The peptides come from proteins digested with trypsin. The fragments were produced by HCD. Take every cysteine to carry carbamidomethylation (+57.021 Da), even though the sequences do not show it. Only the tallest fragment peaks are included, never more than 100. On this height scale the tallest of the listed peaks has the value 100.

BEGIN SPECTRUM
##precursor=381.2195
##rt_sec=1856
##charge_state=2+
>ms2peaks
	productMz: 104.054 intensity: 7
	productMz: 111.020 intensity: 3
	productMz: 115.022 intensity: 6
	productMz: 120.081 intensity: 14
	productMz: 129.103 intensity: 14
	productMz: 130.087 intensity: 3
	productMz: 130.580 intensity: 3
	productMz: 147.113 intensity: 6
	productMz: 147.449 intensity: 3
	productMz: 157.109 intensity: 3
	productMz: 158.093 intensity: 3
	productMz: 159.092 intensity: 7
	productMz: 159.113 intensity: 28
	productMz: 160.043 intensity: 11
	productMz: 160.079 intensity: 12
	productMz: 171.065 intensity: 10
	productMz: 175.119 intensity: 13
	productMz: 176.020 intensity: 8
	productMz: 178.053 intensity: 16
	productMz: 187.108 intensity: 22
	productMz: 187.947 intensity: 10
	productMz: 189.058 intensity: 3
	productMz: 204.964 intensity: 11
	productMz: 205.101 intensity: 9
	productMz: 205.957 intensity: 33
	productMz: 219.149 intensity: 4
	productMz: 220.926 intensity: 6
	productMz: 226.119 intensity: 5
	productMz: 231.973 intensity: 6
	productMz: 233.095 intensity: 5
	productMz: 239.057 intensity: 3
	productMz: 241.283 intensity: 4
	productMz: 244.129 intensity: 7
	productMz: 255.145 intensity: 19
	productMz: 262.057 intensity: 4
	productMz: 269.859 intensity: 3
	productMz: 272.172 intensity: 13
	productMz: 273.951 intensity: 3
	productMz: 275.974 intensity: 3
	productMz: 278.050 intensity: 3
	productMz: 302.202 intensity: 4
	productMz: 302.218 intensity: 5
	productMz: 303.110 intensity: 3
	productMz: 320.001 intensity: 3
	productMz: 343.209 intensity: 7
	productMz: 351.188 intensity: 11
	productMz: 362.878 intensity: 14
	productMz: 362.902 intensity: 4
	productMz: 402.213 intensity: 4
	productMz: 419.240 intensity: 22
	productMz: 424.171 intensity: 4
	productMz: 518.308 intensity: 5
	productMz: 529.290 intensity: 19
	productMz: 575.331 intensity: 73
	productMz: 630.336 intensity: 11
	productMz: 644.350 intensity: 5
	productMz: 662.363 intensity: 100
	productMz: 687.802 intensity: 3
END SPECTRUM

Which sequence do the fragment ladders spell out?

The precursor m/z of 381.2195 at charge 2+ translates to a neutral mass of 760.424 Da.

y series read C-terminus first; origin at water plus a proton (19.018):
y1 175.119: +156.101 = R
y2 272.172: +97.053 = P
y3 419.240: +147.068 = F
y4 518.308: +99.068 = V
y5 575.331: +57.023 = G
y6 662.363: +87.032 = S
Last y ion to MH+: 99.07 = V

The b ions, taken from the N-terminus, build up from a proton (1.007):
b2 187.108: +186.101 = maybe S + V; order not shown
b3 244.129: +57.021 = G

With a calculated mass of 760.423 Da, VSGVFPR is the matched peptide.

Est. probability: 99%
Annotated peaks: imm. F (120.081), y1-18 (157.109), y1-17 (158.093), a2 (159.113), y1 (175.119), b2 (187.108), b3-18 (226.119), b3 (244.129), y2-17 (255.145), y2 (272.172), y3-17 (402.213), y3 (419.240), y4 (518.308), y5 (575.331), y6-18 (644.350), y6 (662.363)